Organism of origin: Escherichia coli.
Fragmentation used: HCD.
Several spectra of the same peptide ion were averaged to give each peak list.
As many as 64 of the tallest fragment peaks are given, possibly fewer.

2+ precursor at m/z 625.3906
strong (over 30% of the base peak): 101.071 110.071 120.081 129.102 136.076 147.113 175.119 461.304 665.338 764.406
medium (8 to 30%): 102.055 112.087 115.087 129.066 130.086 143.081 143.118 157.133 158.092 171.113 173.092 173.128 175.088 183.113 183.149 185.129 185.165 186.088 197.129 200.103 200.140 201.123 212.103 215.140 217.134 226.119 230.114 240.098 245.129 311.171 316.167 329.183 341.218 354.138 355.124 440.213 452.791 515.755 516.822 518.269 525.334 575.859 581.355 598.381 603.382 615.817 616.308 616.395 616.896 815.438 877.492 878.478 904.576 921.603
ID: VTQPIIGPLRR, almost certain, 99%
Modifications: none | Elemental formula: C56H100N18O14 | Calculated mass: 1248.7666 Da | Explained intensity: 39% | Source protein: Uncharacterized protein YggT (yggT, P64564) | Protein positions: 43-53
Interpreted peaks: 175.119: y1+; 598.381: y5+; 921.603: y8+; 461.304: y8++; 525.334: y9++; 575.859: y10++; 201.123: b2+; 329.183: b3+; 158.092: y1-NH3+; 581.355: y5-NH3+; 904.576: y8-NH3+; 452.791: y8-NH3++; 516.822: y9-NH3++; 183.113: b2-H2O+; 311.171: b3-H2O+; 173.128: a2+; 101.071: Q immonium; 112.087: R-NH3 immonium